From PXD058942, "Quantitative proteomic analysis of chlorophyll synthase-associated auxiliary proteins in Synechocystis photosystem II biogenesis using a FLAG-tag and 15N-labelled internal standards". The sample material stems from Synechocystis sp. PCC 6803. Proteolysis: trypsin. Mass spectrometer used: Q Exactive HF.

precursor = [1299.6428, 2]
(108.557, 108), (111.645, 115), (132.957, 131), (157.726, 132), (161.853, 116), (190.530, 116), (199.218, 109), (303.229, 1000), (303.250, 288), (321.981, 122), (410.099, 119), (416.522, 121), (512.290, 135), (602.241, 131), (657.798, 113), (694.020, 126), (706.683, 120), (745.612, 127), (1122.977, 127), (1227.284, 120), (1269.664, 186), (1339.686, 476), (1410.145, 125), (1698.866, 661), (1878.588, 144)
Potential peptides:
* DGDNVTIGQPYVAGATVEGEILSHR (uncertain)
Precursor neutral mass: 2597.271 Da
Ion assignments:
512.290	y4
602.241	b6
1339.686	y13
1698.866	y16